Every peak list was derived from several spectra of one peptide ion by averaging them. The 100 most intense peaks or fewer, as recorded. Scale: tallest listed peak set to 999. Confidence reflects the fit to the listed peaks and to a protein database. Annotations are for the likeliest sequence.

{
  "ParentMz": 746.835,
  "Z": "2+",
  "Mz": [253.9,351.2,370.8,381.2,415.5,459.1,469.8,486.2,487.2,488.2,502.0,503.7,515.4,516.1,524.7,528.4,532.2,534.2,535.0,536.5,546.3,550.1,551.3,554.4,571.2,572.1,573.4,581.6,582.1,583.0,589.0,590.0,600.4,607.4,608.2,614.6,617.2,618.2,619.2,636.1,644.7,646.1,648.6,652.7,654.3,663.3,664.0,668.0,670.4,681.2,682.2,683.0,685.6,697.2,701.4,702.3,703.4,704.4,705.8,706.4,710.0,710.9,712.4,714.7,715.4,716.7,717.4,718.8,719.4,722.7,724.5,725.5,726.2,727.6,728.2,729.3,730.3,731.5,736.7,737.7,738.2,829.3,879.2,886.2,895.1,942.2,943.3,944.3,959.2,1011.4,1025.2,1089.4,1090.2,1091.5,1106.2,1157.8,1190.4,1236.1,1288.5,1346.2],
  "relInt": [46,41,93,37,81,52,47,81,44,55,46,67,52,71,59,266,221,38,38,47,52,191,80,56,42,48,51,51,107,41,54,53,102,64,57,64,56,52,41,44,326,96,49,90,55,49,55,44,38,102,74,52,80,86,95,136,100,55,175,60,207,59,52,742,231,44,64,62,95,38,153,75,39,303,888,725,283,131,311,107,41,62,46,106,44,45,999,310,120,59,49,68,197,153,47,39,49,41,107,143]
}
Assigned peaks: 682.2 y6, 829.3 y7 +M[Oxidation], 886.2 y8 +G, 943.3 y9 +G, 1288.5 y12 +PTF, 644.7 y12^2, 550.1 b5, 942.2 b9, 1089.4 b10 +F, 534.2 y5-17, 532.2 b5-18, 646.1 b7-18, 944.3 y9 13C
Proposed sequence: M[Oxidation]GPTFGGM[Oxidation]MFSGIK [0.75]; alternatively M[Oxidation]GPTFGGMM[Oxidation]FSGIK [0.20]
Protein match: Thiamine thiazole synthase (thi2, P40998); Location: 295-308; Protein's organism: Schizosaccharomyces pombe

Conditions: The sample was taken from Schizosaccharomyces pombe. Which fragmentation method? CID. Fragment tolerance: 0.5 m/z.